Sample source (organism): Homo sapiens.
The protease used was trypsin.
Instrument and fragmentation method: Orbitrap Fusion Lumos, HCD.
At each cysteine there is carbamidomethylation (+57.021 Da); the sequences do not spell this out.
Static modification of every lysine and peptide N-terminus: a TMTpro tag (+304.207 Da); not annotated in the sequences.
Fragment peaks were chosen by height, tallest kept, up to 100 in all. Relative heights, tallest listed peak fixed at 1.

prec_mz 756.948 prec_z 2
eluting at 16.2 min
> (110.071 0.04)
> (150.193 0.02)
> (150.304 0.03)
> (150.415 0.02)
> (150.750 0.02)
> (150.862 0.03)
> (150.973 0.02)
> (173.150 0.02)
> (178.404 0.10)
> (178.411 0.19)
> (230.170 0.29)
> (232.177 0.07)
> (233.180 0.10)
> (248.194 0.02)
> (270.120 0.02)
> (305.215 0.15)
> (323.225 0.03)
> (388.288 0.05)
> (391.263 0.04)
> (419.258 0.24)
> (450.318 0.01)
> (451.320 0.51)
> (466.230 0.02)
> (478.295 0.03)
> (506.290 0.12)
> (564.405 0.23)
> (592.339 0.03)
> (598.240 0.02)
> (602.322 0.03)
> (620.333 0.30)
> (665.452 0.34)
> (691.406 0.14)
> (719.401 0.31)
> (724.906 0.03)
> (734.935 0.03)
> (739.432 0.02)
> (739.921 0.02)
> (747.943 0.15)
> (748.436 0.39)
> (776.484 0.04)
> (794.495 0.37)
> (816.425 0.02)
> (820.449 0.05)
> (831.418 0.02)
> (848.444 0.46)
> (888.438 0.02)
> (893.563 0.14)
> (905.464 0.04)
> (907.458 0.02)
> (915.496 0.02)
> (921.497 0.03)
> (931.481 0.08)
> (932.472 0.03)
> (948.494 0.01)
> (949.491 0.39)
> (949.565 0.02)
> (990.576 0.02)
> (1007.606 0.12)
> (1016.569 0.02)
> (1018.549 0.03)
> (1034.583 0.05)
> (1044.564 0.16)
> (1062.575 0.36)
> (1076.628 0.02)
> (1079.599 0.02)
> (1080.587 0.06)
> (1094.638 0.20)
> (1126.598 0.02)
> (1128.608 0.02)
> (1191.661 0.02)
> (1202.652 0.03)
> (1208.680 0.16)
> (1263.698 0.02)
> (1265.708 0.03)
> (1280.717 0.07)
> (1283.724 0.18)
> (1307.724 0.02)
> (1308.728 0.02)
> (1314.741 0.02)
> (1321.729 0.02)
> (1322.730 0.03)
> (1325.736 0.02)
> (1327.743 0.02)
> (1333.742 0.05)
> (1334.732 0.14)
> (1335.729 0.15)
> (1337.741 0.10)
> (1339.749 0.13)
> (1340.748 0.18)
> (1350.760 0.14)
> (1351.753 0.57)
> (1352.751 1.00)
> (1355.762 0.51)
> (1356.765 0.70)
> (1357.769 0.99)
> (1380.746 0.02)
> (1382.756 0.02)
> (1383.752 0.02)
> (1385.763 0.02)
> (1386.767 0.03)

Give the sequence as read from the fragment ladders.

Precursor neutral mass is 1511.881 Da (m/z 756.948, charge state 2+).

With water plus a proton (19.018) as the starting point, the y ladder from the C-terminus reads:
y1 451.320: +432.302 = K(+304.21)
y2 564.405: +113.085 = L/I
y3 665.452: +101.047 = T
y4 794.495: +129.043 = E
y5 893.563: +99.068 = V
y6 1007.606: +114.043 = N
y7 1094.638: +87.032 = S
What remains between the final y ion and the whole peptide (MH+)? 418.25 = N with the terminal +304.21

b-ion ladder, read starting at the N-terminus, from a single proton (1.007):
b1 419.258: +418.251 = N with the terminal +304.21
b2 506.290: +87.032 = S
b3 620.333: +114.043 = N
b4 719.401: +99.068 = V
b5 848.444: +129.043 = E
b6 949.491: +101.047 = T
b7 1062.575: +113.084 = L/I
Delta (MH+ - H2O - last b): 432.30 = K(+304.21)

For the matched peptide, NSNVETLK, the calculated mass is 1511.880 Da. Caveat: nothing in these steps tells L from I.

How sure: 0.99
Explained peaks: y_1 at 451.320 | y_2 at 564.405 | y_3 at 665.452 | y_4 at 794.495 | y_5 at 893.563 | y_6 at 1007.606 | y_7 at 1094.638 | b_1 at 419.258 | b_2 at 506.290 | b_3 at 620.333 | b_4 at 719.401 | b_5 at 848.444 | b_6 at 949.491 | b_7 at 1062.575 | y_4-H2O at 776.484 | y_6-NH3 at 990.576 | y_7-H2O at 1076.628 | b_3-H2O at 602.322 | b_5-NH3 at 831.418 | b_6-H2O at 931.481 | b_6-NH3 at 932.472 | b_7-H2O at 1044.564 | a_1 at 391.263 | a_2 at 478.295 | a_3 at 592.339 | a_4 at 691.406 | a_5 at 820.449 | a_6 at 921.497 | a_7 at 1034.583 | precursor-H2O^2 at 747.943 | precursor-NH3^2 at 748.436 | cleaved tag at 305.215